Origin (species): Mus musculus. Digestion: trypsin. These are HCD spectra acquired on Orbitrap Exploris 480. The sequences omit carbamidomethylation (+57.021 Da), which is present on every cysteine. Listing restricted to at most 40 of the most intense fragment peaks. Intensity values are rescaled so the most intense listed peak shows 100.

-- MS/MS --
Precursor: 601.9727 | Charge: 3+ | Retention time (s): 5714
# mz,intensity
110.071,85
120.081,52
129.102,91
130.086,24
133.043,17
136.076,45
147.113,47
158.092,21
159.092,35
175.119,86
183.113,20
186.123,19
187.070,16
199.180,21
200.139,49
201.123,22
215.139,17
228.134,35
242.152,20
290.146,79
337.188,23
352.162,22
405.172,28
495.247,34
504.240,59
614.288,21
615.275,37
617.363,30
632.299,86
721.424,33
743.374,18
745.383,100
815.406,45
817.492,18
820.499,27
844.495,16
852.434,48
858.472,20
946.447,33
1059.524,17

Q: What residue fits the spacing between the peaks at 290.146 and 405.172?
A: With a residue mass of 115.027, aspartate (D) matches the gap of 115.026.

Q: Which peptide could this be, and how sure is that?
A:
#1 GKVWTQDMILQVDDR [0.99]

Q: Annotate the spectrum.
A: 745.38 y6, 175.12 y1, 632.30 y5, 290.15 y2, 504.24 y4, 200.14 int. QV-CO, 815.41 b7, 615.28 y5-NH3, 228.13 int. QV, 159.09 immonium W, 946.45 b8, 405.17 y3, 614.29 y5-H2O, 158.09 y1-NH3, 858.47 y7, 242.15 int. LQ, 186.12 b2, 1059.52 b9

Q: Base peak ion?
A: m/z 745.383 is assigned as y6, that is, the last 6 residues (LQVDDR), charge 1+.